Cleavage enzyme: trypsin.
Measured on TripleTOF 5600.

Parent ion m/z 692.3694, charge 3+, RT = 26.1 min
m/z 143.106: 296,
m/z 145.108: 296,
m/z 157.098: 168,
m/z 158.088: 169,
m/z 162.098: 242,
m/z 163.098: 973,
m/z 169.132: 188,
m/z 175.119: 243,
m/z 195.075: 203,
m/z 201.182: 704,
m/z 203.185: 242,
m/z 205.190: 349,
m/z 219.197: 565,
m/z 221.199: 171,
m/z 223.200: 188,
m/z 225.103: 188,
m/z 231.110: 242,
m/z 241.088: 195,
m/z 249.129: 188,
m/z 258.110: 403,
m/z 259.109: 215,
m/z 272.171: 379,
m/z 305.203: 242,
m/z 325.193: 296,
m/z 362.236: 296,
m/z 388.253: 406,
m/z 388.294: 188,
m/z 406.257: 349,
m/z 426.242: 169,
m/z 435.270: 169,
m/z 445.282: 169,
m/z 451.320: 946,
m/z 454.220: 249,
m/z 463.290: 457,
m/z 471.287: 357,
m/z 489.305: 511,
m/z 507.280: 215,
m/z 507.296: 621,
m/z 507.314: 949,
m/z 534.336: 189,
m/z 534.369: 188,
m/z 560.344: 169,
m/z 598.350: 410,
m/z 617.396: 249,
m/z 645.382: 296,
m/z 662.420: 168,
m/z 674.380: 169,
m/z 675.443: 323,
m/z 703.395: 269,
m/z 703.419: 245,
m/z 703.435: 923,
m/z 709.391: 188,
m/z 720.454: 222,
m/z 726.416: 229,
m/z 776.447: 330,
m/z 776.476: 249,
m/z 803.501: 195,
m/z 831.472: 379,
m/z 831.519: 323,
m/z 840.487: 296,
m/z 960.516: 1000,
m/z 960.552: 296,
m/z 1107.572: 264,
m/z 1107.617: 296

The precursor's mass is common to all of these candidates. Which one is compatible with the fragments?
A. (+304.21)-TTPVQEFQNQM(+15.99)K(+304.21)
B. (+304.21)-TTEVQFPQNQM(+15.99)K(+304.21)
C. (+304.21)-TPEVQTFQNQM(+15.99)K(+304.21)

(A)
The b and y ions that match come to 9 for A, 6 for B and 6 for C.

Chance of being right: 0.99
Fragment matches:
406.257: b1
451.320: y1
489.305: b2-H2O
507.314: b2
598.350: y2
662.420: y3-CH4SO
703.435: b4
709.391: y3-NH3
726.416: y3
803.501: a5
831.472: b5
960.516: b6
1107.617: b7